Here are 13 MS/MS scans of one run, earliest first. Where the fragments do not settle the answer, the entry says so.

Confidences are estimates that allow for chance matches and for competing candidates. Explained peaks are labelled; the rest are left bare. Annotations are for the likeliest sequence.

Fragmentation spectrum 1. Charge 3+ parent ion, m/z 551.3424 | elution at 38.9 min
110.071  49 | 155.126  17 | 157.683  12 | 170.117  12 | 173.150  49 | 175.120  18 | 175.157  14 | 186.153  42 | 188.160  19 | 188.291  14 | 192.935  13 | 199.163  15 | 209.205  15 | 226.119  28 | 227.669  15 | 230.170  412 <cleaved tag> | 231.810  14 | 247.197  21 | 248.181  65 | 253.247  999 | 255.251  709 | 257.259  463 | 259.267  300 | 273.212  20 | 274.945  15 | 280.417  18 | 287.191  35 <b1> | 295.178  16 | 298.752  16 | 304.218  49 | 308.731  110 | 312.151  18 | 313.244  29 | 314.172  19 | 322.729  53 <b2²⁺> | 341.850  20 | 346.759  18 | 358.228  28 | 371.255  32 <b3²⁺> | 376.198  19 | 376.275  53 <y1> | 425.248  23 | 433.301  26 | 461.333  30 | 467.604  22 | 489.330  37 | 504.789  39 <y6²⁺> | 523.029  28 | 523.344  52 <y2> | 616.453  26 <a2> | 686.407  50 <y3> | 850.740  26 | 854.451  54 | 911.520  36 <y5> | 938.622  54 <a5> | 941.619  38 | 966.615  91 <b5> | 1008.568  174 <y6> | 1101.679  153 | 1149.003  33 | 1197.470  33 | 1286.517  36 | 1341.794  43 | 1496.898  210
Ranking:
1. (+229.16)-GK(+229.16)PPQYFK(+229.16)	0.90

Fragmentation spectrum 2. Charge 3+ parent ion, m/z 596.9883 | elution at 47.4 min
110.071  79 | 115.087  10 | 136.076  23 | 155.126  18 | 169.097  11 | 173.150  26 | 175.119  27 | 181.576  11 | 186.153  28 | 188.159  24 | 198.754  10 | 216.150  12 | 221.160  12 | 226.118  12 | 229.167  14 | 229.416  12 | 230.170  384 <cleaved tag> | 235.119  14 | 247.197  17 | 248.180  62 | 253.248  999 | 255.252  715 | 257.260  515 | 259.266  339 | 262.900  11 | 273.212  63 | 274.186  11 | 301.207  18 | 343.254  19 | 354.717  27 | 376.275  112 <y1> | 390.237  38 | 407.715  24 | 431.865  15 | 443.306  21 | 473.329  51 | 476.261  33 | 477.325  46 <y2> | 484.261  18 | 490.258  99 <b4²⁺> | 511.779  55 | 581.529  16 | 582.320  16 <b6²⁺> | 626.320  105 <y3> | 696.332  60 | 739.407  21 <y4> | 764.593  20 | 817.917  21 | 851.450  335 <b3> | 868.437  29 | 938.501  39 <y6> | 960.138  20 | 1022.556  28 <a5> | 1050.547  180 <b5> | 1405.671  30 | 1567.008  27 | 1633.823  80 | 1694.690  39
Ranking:
1. [+229.1629]-C[+45.9877]K[+229.1629]DQAIC[+45.9877]TK[+229.1629]	0.90

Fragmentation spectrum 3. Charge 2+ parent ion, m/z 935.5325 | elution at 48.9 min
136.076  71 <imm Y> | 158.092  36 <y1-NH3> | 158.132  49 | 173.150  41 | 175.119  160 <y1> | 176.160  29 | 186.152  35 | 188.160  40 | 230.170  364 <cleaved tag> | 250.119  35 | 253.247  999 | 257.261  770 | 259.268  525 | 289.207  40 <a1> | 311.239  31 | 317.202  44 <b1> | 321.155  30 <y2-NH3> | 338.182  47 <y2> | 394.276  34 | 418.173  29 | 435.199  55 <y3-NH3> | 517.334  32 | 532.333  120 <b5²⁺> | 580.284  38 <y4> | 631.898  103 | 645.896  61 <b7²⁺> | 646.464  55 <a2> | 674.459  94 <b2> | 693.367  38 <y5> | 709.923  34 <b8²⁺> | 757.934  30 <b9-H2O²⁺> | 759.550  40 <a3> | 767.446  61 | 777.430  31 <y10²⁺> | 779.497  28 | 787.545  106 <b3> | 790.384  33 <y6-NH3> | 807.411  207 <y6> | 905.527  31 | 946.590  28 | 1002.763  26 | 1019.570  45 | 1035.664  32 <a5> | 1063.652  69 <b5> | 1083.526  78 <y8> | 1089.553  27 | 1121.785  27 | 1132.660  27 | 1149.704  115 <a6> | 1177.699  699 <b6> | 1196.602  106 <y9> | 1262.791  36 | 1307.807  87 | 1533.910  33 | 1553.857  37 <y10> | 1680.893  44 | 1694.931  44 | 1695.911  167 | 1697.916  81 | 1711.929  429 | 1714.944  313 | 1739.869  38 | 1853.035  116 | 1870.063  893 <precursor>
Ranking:
1. (+229.16)-SK(+229.16)IFENLQNYR	0.99

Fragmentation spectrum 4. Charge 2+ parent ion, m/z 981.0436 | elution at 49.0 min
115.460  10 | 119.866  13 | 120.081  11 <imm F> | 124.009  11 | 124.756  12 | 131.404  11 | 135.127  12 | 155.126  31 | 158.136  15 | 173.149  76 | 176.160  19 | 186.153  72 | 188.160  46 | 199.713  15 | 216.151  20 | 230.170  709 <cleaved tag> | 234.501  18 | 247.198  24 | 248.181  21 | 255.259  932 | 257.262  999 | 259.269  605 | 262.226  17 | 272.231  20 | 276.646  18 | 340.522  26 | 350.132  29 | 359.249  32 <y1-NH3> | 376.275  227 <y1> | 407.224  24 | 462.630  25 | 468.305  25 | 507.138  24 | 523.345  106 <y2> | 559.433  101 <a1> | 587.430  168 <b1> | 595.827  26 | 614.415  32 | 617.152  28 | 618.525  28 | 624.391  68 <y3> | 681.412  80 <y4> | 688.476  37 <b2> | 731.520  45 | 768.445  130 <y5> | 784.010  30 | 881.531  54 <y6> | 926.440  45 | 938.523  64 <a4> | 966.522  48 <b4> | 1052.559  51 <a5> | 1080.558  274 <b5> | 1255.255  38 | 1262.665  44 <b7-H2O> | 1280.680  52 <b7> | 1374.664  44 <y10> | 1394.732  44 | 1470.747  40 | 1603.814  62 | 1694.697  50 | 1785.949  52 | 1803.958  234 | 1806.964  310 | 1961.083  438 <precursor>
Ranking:
1. [+229.1629]-K[+229.1629]TC[+45.9877]ENLSGTFK[+229.1629]	0.90

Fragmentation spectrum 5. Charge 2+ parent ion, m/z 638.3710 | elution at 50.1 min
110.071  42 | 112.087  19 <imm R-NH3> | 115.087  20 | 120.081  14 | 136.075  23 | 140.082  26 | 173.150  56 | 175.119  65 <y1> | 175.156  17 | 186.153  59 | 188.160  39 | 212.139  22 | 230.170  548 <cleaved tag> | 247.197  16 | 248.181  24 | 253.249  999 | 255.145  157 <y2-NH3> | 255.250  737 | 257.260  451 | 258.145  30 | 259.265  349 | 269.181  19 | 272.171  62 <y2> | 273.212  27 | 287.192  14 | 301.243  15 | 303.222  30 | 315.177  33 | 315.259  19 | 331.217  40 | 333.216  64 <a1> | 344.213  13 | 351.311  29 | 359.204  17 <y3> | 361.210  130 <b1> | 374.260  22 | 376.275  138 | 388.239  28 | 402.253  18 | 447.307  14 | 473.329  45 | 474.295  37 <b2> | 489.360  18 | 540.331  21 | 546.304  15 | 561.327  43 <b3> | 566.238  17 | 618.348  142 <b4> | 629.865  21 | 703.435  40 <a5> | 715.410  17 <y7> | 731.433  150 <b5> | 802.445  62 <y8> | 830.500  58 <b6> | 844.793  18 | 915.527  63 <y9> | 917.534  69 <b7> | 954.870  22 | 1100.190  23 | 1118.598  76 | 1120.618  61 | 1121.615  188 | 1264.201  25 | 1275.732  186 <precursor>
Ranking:
1. (+229.16)-MISGLVSSPR	0.99

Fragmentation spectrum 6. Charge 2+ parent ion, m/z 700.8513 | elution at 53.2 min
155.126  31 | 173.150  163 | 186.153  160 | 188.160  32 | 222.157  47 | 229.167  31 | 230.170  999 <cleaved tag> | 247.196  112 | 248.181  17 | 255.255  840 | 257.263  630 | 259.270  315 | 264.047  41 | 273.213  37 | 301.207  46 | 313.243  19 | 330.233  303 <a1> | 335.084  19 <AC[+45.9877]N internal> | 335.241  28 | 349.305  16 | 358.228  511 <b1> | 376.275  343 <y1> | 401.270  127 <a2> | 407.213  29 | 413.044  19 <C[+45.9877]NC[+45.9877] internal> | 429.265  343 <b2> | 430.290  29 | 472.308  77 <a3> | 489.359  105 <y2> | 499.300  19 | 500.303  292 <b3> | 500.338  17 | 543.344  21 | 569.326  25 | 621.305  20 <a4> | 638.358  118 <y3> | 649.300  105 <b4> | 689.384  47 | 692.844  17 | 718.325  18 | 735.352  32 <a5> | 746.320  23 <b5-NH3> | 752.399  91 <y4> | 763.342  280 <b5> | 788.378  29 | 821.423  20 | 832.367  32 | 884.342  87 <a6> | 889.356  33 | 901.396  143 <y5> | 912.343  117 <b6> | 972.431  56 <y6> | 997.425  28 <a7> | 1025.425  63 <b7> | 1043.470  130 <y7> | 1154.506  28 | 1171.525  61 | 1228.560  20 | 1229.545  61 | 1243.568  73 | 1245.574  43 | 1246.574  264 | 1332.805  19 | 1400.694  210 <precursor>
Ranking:
1. [+229.1629]-QAAC[+45.9877]NC[+45.9877]LK[+229.1629]	0.90

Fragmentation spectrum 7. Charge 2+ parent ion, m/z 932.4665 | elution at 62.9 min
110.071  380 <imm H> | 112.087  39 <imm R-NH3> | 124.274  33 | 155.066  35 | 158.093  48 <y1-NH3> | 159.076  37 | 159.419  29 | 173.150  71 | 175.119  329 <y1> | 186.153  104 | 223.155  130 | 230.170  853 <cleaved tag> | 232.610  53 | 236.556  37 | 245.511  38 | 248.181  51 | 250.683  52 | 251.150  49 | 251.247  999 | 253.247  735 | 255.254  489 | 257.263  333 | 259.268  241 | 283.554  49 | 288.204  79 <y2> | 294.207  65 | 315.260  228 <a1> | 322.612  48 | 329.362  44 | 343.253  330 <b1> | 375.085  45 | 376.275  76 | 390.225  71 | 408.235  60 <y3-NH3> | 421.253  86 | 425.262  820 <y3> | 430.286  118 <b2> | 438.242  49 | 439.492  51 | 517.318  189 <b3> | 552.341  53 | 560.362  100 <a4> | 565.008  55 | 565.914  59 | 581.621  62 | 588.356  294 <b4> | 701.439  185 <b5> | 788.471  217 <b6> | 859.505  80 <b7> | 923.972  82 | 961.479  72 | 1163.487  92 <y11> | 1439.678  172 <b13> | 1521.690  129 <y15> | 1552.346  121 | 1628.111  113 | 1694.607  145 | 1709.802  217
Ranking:
1. [+229.1629]-LSSALSAASSAC[+45.9877]DHIR	0.90

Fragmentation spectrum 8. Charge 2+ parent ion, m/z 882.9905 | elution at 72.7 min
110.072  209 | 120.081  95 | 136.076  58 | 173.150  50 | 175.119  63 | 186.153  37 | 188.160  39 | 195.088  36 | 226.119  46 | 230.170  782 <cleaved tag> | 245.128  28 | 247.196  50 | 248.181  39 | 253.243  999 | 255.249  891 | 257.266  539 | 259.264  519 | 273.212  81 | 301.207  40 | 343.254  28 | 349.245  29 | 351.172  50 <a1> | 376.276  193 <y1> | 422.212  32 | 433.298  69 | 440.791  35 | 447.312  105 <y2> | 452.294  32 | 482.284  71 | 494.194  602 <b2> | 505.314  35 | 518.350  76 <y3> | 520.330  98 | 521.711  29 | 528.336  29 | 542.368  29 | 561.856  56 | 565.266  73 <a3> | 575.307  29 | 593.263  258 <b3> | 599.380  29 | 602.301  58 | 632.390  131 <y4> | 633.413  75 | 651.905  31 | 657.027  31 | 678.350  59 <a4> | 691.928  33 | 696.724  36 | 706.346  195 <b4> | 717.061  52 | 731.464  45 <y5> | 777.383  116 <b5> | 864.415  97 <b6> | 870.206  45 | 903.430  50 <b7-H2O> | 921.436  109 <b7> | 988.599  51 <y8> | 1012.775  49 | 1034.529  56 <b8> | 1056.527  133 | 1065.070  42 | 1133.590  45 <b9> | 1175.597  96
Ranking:
1. [+229.1629]-C[+45.9877]DVIASGIVNAAK[+229.1629]	0.90

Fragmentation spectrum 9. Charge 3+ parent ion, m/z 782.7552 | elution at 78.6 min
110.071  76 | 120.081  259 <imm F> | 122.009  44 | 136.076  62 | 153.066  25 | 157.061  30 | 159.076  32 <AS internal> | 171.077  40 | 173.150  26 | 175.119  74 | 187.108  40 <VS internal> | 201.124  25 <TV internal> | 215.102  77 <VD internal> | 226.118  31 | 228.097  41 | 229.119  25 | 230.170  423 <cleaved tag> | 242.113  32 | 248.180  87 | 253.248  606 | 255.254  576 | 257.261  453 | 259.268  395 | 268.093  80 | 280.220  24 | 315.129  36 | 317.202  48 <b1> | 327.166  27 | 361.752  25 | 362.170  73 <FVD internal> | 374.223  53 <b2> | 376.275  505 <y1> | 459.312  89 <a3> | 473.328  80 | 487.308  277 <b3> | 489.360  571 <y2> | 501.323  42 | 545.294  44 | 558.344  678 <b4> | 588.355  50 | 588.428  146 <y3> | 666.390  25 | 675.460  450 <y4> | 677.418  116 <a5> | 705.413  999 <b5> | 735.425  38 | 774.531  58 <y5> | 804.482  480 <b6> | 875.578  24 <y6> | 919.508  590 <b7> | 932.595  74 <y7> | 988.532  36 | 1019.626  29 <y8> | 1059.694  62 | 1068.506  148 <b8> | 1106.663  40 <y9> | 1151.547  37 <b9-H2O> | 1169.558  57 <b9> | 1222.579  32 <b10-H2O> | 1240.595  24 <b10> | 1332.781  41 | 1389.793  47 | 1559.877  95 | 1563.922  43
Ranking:
1. [+229.1629]-SGLAFVDC[+45.9877]TASSGTVSVLK[+229.1629]	0.90

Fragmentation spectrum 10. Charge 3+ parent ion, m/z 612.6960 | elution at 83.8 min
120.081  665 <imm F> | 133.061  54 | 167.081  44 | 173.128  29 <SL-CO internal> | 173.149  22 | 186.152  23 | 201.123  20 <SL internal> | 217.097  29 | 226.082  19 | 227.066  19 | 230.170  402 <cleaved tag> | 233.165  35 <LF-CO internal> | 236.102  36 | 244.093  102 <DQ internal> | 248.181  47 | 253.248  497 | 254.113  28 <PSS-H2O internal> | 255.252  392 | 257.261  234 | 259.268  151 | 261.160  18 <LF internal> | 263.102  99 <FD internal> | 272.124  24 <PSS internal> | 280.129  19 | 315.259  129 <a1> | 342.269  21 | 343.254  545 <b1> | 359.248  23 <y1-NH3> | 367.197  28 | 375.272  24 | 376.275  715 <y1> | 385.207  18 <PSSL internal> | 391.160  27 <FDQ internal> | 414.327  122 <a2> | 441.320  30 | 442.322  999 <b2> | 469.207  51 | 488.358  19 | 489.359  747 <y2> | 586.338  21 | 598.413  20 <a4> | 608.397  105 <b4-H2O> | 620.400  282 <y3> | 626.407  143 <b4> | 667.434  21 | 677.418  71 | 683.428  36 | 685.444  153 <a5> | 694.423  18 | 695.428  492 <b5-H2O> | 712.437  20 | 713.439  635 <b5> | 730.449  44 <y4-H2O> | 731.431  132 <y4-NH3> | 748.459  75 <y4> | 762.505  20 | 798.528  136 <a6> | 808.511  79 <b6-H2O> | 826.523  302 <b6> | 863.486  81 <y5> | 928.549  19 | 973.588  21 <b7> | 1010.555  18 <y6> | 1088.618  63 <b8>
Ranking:
1. (+229.16)-LVPSSLFDQMLK(+229.16)	0.99

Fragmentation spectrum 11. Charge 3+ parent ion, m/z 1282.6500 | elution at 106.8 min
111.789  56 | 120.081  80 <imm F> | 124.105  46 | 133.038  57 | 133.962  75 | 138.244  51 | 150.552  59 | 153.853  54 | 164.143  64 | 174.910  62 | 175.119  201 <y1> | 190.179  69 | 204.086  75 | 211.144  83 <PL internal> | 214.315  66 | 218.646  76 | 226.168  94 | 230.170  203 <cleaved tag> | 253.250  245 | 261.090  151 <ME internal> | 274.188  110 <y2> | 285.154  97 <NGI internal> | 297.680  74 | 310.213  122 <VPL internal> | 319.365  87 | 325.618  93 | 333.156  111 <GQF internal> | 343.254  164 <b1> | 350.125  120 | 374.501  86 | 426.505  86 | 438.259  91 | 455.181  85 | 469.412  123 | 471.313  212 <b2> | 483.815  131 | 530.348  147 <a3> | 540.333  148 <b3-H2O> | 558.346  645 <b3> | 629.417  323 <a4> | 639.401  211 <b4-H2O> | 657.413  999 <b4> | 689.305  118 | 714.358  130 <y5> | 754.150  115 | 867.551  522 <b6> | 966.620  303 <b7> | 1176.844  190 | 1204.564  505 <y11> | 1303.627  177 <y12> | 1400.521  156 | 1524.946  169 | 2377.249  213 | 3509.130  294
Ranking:
1. (+229.16)-IQSVPLVIGQFMEMVDQNNGIVGSTTGSNYYVR	0.90

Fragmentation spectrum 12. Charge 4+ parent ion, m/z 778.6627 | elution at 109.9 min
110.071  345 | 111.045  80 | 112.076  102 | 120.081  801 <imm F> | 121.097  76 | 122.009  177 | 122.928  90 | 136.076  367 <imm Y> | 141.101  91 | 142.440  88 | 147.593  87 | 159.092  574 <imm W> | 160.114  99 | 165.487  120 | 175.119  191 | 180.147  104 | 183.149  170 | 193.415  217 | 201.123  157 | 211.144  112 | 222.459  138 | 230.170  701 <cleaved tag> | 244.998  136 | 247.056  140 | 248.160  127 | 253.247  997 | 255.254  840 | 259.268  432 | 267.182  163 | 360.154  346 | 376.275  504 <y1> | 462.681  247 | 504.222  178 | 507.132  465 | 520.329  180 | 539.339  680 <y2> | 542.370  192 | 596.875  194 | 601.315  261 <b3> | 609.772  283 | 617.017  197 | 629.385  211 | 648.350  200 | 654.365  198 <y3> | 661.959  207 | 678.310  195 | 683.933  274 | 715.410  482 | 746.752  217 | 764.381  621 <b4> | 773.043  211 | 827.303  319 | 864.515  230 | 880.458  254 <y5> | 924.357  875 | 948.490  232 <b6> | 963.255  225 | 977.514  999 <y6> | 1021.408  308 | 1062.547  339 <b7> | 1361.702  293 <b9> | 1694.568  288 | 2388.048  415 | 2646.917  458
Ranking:
1. (+229.16)-QENYLANWIQALFNSLPPEDYK(+229.16)	0.90

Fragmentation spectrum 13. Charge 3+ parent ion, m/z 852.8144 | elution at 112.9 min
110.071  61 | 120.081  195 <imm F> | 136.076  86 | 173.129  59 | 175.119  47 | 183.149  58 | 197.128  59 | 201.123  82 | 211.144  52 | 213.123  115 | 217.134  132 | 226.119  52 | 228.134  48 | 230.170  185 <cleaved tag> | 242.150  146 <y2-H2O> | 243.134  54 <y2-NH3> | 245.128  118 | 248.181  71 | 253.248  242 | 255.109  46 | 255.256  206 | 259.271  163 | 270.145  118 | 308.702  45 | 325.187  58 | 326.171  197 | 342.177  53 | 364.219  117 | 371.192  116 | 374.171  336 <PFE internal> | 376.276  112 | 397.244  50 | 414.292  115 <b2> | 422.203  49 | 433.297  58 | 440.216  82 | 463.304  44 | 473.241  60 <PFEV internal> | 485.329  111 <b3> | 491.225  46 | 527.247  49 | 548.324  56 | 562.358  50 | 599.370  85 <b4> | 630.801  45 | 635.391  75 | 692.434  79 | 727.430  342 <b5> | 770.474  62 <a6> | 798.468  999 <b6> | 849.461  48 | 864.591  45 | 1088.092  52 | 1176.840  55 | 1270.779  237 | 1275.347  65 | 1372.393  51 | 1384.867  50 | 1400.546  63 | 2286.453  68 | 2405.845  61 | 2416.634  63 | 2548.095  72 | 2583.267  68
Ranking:
1. (+229.16)-ALANQAPFEVLSLAGSIANSLQI	0.60

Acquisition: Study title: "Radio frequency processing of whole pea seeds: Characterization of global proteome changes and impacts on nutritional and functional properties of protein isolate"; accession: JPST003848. Organism(s): Lathyrus oleraceus subsp. oleraceus. Experimental condition: material: seed protein isolate. Cleavage enzyme: trypsin. Instrument for these spectra: Q Exactive.